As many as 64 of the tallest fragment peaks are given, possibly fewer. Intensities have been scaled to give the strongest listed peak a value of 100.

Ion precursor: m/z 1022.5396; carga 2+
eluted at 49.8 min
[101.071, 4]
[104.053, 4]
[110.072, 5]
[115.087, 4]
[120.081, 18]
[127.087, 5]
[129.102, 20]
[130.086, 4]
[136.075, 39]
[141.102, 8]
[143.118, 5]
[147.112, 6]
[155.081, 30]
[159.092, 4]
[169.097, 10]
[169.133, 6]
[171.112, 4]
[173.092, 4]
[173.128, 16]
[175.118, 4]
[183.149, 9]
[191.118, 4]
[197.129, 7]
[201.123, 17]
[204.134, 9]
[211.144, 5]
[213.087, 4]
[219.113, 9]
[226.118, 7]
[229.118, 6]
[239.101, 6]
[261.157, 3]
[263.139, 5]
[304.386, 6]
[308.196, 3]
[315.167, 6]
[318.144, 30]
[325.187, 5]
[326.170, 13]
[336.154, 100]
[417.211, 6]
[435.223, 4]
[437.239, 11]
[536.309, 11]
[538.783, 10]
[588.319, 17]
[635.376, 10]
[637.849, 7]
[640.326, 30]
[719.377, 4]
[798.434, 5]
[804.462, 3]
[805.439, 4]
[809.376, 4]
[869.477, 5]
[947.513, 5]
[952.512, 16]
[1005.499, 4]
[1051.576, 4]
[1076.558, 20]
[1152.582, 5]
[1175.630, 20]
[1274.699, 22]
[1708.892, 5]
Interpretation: KADPVEPPIEVVYATVPGY
Reliability: very high, 99%
Error: +4.0 ppm | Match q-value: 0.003 | Protein match: Peptidylprolyl isomerase (PCOR1329_LOCUS51713, A0ABN9UWE8) | Position in protein: 169-187 | Precursor neutral mass: 2043.065 Da | Termini: one end was not made by the enzyme
Labelled peaks: 336.15 [y3]; 136.08 [imm Y]; 640.33 [b6]; 155.08 [internal PG]; 318.14 [y3-H2O]; 1274.70 [b12]; 1175.63 [b11]; 1076.56 [b10]; 201.12 [internal TV]; 588.32 [b11++]; 173.13 [internal TV-CO]; 326.17 [internal PVE]; 437.24 [internal EPPI]; 536.31 [internal PPIEV]; 635.38 [internal PPIEVV]; 538.78 [b10++]; 183.15 [internal PI-CO]; 637.85 [b12++]; 197.13 [internal PV]; 169.13 [internal PV-CO]; 239.10 [y2]; 417.21 [y4-H2O]; 229.12 [internal VE]; 315.17 [b3]; 263.14 [internal VY]; 127.09 [internal PG-CO]; 947.51 [b9]; 1708.89 [b16]; 211.14 [internal PI]; 435.22 [y4]; 173.09 [internal AT]; 805.44 [b15++]; 213.09 [internal DP]; 719.38 [b13++]; 308.20 [internal PPI]

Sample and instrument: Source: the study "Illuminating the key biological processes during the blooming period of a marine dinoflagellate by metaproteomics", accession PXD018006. Origin (species): Prorocentrum donghaiense. Conditions of this sample: material: cells (field phytoplankton); setting: coastal sea, dinoflagellate bloom area; extract: tryptic peptides, high-pH reversed-phase fraction. enzyme=trypsin. Fragmentation by HCD; spectra measured on Q Exactive HF.